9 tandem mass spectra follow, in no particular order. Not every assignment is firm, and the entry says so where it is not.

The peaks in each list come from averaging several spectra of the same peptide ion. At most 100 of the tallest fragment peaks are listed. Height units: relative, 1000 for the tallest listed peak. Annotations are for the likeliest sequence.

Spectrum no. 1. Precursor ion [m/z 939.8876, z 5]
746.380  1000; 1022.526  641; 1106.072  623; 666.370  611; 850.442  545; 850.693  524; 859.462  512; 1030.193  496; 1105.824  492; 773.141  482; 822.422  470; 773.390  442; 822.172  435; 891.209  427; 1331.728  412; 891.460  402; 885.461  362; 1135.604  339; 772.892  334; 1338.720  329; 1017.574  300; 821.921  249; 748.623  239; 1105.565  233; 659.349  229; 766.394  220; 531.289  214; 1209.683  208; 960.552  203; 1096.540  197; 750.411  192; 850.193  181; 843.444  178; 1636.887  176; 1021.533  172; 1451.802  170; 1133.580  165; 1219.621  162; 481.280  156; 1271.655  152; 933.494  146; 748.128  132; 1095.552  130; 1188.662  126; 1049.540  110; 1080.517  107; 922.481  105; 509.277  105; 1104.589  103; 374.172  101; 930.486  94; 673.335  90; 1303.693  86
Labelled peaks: int. PQAIA 481.280, y4 531.289, y5 659.349, y11 2+ 666.370, y6 746.380, y7 859.462, y8 1022.526, b22-NH3 2+ 1104.589, y9 1135.604, y11 1331.728
Peptide: YIPQAIAQGVAAIIAEAKDEATDGEIREM[Oxidation]HGVPVIYLSQLNER [weak, 60%]

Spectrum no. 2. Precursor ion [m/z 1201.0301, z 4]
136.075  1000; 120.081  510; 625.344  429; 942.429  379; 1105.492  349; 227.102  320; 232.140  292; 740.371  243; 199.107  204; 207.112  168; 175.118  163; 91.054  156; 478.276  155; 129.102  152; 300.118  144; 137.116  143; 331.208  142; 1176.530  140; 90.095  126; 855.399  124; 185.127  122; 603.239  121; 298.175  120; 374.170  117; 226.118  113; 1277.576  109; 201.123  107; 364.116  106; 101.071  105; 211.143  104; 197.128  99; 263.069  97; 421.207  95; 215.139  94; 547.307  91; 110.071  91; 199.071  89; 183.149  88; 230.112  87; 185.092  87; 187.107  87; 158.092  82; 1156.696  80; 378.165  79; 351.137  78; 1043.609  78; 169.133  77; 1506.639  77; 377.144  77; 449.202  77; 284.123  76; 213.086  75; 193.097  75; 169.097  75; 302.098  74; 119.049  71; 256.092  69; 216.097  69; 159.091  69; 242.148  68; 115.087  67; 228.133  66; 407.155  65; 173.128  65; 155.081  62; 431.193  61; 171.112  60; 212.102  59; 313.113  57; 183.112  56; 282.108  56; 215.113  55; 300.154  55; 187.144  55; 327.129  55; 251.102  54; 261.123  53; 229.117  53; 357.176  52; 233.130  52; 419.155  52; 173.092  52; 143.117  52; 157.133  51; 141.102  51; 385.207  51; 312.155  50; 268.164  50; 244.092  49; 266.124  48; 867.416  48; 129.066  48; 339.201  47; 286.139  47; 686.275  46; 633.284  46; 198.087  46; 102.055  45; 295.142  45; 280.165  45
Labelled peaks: imm. E 102.055, imm. F 120.081, imm. Y 136.075, int. LG-CO 143.117, int. TA-H2O 155.081, int. AL-CO 157.133, y1-NH3 158.092, int. LG 171.112, int. TA 173.092, y1 175.118, int. LP-CO 183.149, int. AL 185.127, int. PE-CO 199.107, a2 207.112, int. LP 211.143, y2-NH3 215.113, int. PE 227.102, y2 232.140, int. M[Oxidation]L-CO 233.130, int. ALG 242.148, int. YS 251.102, int. M[Oxidation]L 261.123, int. DM[Oxidation] 263.069, int. ADV 286.139, int. FF 295.142, int. DAL 300.154, y3 331.208, int. DALG 357.176, int. TDM[Oxidation] 364.116, int. PEF 374.170, int. FGGD 377.144, int. VYD 378.165, int. GSFD 407.155, a4 421.207, b4-H2O 431.193, b4 449.202, y4 478.276, int. PEFGGD 603.239, y5 625.344, y6 740.371, y7 855.399, y8 942.429, y9 1105.492, y10 1176.530, y11 1277.576, y14 1506.639
Peptide: YADVGSFDYGRNYGVVYDALGYTDM[Oxidation]LPEFGGDTAYSDDFFVGR [strong, 90%]
PTMs: oxidation on M25; Intensity explained: 63%

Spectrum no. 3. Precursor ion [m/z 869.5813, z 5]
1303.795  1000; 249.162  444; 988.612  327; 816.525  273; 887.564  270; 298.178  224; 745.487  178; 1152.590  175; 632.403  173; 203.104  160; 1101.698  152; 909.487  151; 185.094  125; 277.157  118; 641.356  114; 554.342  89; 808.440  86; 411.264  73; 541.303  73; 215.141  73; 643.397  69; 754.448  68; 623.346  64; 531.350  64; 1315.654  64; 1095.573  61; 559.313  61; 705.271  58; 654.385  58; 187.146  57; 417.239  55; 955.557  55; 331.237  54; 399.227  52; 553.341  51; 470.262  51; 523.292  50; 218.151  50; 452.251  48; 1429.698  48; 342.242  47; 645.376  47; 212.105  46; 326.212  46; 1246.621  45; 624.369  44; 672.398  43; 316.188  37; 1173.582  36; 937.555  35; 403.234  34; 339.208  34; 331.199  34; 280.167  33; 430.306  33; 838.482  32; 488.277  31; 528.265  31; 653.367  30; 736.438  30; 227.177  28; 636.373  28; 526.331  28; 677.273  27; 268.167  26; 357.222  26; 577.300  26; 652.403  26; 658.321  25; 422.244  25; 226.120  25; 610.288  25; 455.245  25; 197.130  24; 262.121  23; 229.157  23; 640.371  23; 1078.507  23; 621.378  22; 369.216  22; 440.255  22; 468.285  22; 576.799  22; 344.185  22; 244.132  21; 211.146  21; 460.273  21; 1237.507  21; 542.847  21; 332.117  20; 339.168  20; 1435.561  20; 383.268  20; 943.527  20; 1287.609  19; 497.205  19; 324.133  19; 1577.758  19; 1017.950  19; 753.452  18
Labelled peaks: a2 249.162, b2 277.157, y3 403.234, y7 2+ 455.245, y9 2+ 576.799, y9 2+ iso1 577.300, y5 645.376, y6 808.440, y7 909.487, y8 1095.573, y9 1152.590, y10 1315.654, y11 1429.698
Peptide: YLYSMGEHPSTSDQDN[Deamidated]SFKTDDFTFNYGWTYNKLDR [moderate, 65%] or YLYSMGEHPSTSDQDNSFKTDDFTFN[Deamidated]YGWTYNKLDR [very weak, 20%]

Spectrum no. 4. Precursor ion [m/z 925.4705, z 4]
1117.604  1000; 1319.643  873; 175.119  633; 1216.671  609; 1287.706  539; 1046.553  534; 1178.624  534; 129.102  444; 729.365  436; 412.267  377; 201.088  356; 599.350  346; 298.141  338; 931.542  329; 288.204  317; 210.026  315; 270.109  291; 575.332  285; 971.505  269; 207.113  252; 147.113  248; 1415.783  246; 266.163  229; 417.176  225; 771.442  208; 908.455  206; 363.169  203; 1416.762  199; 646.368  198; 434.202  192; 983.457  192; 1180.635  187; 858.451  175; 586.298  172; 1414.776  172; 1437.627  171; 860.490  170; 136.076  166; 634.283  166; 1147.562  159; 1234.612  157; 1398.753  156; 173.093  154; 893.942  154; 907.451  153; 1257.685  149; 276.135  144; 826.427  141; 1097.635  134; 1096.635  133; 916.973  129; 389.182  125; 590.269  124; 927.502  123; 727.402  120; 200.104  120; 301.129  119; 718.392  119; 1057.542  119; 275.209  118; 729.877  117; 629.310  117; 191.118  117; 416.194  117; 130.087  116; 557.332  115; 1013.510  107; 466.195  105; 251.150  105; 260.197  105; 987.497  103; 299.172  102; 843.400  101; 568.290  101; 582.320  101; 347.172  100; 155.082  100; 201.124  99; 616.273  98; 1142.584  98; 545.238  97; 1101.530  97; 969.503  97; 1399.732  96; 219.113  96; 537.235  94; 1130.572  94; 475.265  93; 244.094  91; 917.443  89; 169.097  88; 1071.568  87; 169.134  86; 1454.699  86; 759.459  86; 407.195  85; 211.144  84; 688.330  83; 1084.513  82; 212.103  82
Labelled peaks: y1-H2O 129.102, y1-NH3 130.087, imm. Y 136.076, y1 147.113, y2 275.209, int. QAV 299.172, int. FQA 347.172, int. SFQ 363.169, y3 412.267, int. SFQA 434.202, y4 575.332, y5 646.368, y6 759.459, y7 860.490, y8 931.542, y9 1046.553, y10 1117.604, y11 1216.671, y12 1287.706, y13-NH3 1398.753, y13 1415.783
Peptide: WFLEN[Deamidated]GVSGIFNLGTGRAESFQAVADATLAYHKK [moderate, 80%] or WFLENGVSGIFN[Deamidated]LGTGRAESFQAVADATLAYHKK [very weak, 10%]

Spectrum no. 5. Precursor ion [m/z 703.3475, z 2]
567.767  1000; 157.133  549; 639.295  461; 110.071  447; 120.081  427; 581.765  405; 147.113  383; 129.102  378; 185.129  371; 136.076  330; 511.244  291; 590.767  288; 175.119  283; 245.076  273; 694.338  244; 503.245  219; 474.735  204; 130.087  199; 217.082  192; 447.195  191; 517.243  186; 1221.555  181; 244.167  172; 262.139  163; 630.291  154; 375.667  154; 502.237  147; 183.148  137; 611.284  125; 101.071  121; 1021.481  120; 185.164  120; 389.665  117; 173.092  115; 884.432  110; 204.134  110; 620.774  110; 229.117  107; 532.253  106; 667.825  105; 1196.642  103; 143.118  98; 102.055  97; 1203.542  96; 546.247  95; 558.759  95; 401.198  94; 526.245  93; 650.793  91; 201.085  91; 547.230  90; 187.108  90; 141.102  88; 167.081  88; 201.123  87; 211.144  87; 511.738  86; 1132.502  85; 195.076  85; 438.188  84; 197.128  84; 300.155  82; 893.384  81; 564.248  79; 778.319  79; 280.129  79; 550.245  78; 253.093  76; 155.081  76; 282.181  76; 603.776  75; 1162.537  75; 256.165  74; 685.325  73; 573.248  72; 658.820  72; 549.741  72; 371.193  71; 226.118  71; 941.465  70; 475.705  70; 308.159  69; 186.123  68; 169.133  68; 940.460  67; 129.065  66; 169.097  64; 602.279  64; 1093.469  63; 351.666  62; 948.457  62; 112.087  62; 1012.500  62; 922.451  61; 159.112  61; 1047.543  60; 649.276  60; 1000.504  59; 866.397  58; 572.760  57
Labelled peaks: imm. E 102.055, imm. H 110.071, imm. F 120.081, y1-H2O 129.102, y1-NH3 130.087, y1 147.113, a2 157.133, b2 185.129, y2 244.167, b3 256.165, y9-H2O 2+ 502.237, y9 2+ 511.244, y9 2+ iso1 511.738, b11-H2O 2+ 572.760, b11 2+ 581.765, y11-H2O 2+ 602.279, y11 2+ 611.284, b12 2+ 630.291, y12-H2O 2+ 658.820, y12 2+ 667.825, prec-H2O 2+ 694.338, y8 884.432, y9 1021.481, y10-H2O 1132.502, b11 1162.537, y11-H2O 1203.542, y11 1221.555
Peptide: ALAEHGIVFGEPK plus a potassium ion in place of a proton (+37.956 Da), site not determined [very strong, 99%]

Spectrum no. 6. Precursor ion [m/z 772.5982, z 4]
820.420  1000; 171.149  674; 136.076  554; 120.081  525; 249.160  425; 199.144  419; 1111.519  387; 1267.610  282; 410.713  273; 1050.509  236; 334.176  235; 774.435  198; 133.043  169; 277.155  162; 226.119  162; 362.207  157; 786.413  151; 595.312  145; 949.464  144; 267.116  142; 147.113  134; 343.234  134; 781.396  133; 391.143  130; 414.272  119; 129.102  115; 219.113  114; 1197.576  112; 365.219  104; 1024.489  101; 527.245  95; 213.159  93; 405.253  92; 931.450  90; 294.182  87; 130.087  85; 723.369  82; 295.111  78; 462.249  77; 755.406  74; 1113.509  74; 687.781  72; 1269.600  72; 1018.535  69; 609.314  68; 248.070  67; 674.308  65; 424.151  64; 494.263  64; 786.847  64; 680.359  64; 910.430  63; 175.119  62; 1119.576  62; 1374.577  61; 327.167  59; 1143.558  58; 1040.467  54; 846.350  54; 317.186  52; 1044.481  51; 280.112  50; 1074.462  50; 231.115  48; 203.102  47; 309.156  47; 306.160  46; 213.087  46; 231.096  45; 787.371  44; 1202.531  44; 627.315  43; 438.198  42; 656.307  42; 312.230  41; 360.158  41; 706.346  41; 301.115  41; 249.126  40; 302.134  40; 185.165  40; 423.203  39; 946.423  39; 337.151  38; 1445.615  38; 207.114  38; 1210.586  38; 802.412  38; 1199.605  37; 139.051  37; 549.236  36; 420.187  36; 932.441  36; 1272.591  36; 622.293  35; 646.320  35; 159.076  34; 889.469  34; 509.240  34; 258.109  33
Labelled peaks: imm. F 120.081, y1-H2O 129.102, y1-NH3 130.087, imm. C(cam) 133.043, imm. Y 136.076, y1 147.113, int. AS 159.076, a2 171.149, int. IV-CO 185.165, b2 199.144, int. TE-CO 203.102, int. TE-H2O 213.087, int. IV 213.159, int. AF 219.113, int. PQ 226.119, int. TE 231.096, int. FT-H2O 231.115, int. SC[Carbamidomethyl] 248.070, int. FT 249.126, int. EQ 258.109, int. YM-CO 267.116, y2-NH3 277.155, y2 294.182, int. YM 295.111, int. QGD 301.115, int. TEA 302.134, int. PQT-H2O 309.156, int. PQT 327.167, b3 362.207, y3 365.219, y7 2+ 410.713, int. N[Deamidated]GHI 423.203, int. YME 424.151, y4 494.263, int. PQTEA 527.245, y5 595.312, b5 622.293, int. PQTEAF 674.308, y6-NH3 706.346, y6 723.369, b14 2+ 786.847, y7-H2O 802.412, y7 820.420, y8-H2O 931.450, y8-NH3 932.441, y8 949.464, b9 1044.481, y9 1050.509, b10 1143.558, y10 1197.576, b11 1272.591
Peptide: VVYMEN[Deamidated]GHIVEQGDASC[Carbamidomethyl]FTEPQTEAFK [very strong, 99%]
PTMs: deamidation on N6 and carbamidomethylation on C17; Intensity explained: 63%

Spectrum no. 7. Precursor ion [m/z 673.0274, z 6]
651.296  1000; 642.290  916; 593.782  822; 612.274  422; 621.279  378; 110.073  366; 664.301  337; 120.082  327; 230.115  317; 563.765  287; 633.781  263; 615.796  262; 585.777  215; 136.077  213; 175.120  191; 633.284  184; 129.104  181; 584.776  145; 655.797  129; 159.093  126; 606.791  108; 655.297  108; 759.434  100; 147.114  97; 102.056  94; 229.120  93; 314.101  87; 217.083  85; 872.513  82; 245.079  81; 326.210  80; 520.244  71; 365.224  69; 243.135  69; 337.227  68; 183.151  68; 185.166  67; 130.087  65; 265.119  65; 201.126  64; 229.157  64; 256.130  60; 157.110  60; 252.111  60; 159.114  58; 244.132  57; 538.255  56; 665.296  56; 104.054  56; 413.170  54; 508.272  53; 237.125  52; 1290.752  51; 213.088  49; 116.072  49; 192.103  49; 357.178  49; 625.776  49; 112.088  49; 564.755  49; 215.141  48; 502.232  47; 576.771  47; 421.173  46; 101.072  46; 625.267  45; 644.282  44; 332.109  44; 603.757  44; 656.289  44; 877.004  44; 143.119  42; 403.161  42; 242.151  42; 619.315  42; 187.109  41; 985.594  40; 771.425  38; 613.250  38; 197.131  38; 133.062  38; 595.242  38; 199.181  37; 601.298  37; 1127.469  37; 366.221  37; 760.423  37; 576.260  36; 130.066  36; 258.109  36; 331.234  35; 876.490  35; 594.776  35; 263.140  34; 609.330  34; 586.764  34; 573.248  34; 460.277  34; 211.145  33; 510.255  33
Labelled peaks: imm. Q 101.072, imm. E 102.056, imm. H 110.073, imm. F 120.082, y1-H2O 129.104, y1-NH3 130.087, imm. Y 136.077, y1 147.114, a2 237.125, b2 265.119, y3 331.234, b4-H2O 421.173, y4 460.277, a5 510.255, b5-H2O 520.244, b5 538.255, b6-H2O 619.315, y7 759.434, y14 2+ 771.425, y8 872.513, y16 2+ 876.490, y16 2+ iso1 877.004, y9 985.594, y12 1290.752
Peptide: YTSSVVIDESVIQGIKDAASFAPLHNPAHLIGIEEALK [strong, 90%]
PTMs: none; Intensity explained: 19%

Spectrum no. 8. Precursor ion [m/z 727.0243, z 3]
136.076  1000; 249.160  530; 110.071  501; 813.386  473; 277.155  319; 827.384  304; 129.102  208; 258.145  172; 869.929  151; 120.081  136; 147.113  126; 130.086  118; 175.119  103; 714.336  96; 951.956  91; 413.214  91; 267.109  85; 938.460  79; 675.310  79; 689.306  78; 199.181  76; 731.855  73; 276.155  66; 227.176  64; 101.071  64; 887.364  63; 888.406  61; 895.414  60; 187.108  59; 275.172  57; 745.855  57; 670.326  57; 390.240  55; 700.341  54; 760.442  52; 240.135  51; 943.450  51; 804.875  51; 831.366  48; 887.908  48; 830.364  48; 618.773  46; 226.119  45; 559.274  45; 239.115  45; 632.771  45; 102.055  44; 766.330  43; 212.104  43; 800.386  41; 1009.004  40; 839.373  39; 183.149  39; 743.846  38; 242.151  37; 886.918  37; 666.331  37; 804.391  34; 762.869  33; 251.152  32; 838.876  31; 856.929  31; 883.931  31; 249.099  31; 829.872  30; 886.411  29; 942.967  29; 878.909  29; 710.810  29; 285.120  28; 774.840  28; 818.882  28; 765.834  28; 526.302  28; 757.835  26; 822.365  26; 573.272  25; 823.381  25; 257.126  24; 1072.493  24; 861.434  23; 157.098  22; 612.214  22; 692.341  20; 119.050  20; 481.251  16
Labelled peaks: imm. Q 101.071, imm. E 102.055, imm. H 110.071, imm. F 120.081, y1-H2O 129.102, y1-NH3 130.086, imm. Y 136.076, y1 147.113, int. LL-CO 199.181, int. NP 212.104, int. LL 227.176, int. HE-CO 239.115, int. LQ 242.151, int. HE-H2O 249.099, a2 249.160, int. IH 251.152, int. QQ 257.126, y2-H2O 258.145, int. HE 267.109, y2 276.155, b2 277.155, b3 390.240, y3 413.214, y4 526.302, y12 2+ 710.810, y13-H2O 2+ 765.834, y13-NH3 2+ 766.330, y13 2+ 774.840, y14-H2O 2+ 829.872, y14-NH3 2+ 830.364, y14 2+ 838.876, y14 2+ iso1 839.373, y15-NH3 2+ 886.918, y7-NH3 887.364, y15 2+ 895.414, y16-H2O 2+ 942.967, b16-H2O 2+ 943.450, y16 2+ 951.956, y9 1072.493
Peptide: YLLLQQFSNPANPEIHEK + a potassium ion in place of a proton (+37.956 Da) (site open) [very strong, 99%]

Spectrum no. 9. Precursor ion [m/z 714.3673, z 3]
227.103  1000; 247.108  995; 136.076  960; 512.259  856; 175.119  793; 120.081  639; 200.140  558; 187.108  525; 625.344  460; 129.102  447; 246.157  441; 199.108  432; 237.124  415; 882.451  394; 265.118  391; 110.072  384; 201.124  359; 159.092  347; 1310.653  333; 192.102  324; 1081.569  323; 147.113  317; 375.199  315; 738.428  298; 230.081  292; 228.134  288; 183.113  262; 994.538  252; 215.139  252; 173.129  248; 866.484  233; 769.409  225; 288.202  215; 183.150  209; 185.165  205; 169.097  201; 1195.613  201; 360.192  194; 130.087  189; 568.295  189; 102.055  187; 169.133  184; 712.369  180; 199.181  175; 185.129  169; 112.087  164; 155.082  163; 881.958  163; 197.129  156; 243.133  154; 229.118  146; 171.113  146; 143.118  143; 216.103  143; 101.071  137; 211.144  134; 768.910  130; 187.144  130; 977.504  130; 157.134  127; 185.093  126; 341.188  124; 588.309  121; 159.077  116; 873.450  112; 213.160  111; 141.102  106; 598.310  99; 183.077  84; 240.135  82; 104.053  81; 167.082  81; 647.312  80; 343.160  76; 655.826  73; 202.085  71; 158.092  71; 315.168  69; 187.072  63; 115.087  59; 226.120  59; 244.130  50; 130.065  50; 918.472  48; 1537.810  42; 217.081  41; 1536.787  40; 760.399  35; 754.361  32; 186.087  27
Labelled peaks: imm. Q 101.071, imm. E 102.055, imm. H 110.072, imm. R-NH3 112.087, imm. Y 136.076, y1-NH3 158.092, y1 175.119, a2 237.124, y2 246.157, b2-H2O 247.108, b2 265.118, b3-H2O 360.192, y3 375.199, y4 512.259, int. PELLD 568.295, y5 625.344, y11-H2O 2+ 647.312, y6 738.428, y13-H2O 2+ 760.399, y13 2+ 769.409, y7 866.484, y15-H2O 2+ 873.450, y15 2+ 882.451, y8 994.538, y9 1081.569, y13 1537.810
Peptide: YTLPELLDN[Deamidated]SQQLIHEAR [very strong, 99%]
PTMs: deamidation on N9; Intensity explained: 42%

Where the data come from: Derived from Escherichia coli. These are HCD spectra.